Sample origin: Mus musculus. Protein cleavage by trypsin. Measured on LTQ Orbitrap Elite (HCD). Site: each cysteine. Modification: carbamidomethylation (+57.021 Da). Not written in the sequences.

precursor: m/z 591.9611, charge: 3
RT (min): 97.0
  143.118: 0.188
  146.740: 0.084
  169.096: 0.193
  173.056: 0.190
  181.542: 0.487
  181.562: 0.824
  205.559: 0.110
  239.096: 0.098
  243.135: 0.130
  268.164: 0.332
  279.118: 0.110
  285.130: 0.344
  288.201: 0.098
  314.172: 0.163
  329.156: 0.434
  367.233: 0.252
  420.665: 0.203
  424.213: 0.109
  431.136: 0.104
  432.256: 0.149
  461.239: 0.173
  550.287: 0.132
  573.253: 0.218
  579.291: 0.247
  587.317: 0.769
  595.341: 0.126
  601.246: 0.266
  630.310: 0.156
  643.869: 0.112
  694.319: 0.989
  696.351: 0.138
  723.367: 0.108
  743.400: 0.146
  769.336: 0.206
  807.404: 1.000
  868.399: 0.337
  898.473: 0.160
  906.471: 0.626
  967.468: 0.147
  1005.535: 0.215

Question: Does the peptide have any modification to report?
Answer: Yes - oxidation on M13.

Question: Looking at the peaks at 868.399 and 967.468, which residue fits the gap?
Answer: Taking the difference yields 99.069, in agreement with valine (V), residue mass 99.068.

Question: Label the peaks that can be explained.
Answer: int. PA = 169.096 | b2 = 173.056 | int. GIP = 268.164 | y2 = 288.201 | int. PAVV = 367.233 | b4 = 431.136 | y4 = 432.256 | a6 = 573.253 | y5 = 579.291 | y11(2+) = 587.317 | int. PAVVID = 595.341 | b6 = 601.246 | y6 = 694.319 | y7-CH4SO = 743.400 | b8 = 769.336 | y7 = 807.404 | b9 = 868.399 | y8 = 906.471 | b10 = 967.468 | y9 = 1005.535

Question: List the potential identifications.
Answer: GDEEGIPAVVIDM(ox)SGLR - 99%

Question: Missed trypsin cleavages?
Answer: Count: 0.

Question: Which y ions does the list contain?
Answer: y2, y4, y5, y6, y7, y8, y9 and y11.